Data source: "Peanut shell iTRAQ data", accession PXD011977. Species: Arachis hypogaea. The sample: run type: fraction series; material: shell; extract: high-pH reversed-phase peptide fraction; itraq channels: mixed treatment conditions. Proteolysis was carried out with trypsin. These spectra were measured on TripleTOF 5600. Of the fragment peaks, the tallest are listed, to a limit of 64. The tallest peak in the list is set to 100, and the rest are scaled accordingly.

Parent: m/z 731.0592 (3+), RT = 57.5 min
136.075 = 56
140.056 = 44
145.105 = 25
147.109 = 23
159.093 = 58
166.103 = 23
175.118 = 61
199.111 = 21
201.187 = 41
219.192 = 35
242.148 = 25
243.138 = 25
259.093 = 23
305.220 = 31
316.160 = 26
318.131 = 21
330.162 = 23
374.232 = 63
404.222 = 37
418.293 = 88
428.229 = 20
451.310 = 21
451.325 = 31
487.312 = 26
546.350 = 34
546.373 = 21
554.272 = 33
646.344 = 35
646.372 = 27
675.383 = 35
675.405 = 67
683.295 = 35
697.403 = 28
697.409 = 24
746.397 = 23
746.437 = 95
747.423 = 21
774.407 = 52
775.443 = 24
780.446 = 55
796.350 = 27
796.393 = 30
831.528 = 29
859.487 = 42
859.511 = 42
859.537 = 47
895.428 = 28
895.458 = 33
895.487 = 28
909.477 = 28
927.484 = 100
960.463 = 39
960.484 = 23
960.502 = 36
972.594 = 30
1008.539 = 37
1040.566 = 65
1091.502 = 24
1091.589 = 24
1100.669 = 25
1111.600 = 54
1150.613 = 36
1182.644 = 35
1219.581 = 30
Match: (itraq8)-LQEALIQMWQLEAASR
Conf.: 0.99
Mods: an iTRAQ 8-plex tag on the N-terminus
Formula: C90[13C]7H159N26[15N]O28S
Mass error: -9.9 ppm
Matched intensity: 31%
Cleavages seen: 12 of 15
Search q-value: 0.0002
Precursor neutral mass: 2190.156 Da
Residues whose order the peaks leave open: L11-E12, A13-S15
Ions assigned: 159.09 imm W, 175.12 y1, 316.16 y3-NH3, 404.22 y4, 418.29 b1, 428.23 internal WQL, 546.35 b2, 646.34 y6, 675.41 b3, 746.44 b4, 774.41 y7, 859.51 b5, 960.48 y8, 972.59 b6, 1100.67 b7, 1219.58 y10